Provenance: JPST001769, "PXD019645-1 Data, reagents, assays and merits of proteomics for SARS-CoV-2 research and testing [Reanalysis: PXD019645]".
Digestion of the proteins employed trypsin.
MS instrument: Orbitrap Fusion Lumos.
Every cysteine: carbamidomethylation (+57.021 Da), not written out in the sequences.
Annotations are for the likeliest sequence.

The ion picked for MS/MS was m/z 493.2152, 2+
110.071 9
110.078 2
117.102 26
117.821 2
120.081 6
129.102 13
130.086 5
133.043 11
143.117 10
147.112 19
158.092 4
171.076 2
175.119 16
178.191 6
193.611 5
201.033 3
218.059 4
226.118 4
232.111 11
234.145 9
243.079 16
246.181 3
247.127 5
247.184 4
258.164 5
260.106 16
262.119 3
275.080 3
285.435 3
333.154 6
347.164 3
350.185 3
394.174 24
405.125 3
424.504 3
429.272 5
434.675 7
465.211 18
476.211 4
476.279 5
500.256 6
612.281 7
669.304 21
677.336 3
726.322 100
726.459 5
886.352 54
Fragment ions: y1 at 147.112 | y2 at 234.145 | y3 at 394.174 | y4 at 465.211 | y5 at 612.281 | y6 at 669.304 | y7 at 726.322 | y8 at 886.352 | b2 at 260.106 | y1-18 at 129.102 | y1-17 at 130.086 | y8-18(2+) at 434.675 | a2 at 232.111 | internal-CG at 218.059 | internal-GGF at 262.119 | internal-CGG at 275.080 | internal-GGFA at 333.154 | immonium F at 120.081 | immonium C(cam) at 133.043
Sequences that fit:
1) VCGGFACSK, probability 99%
Calculated mass: 984.4157 Da | Precursor error: +0.1 ppm | Intensity explained: 67% | Backbone bonds with an ion: 8 of 8 | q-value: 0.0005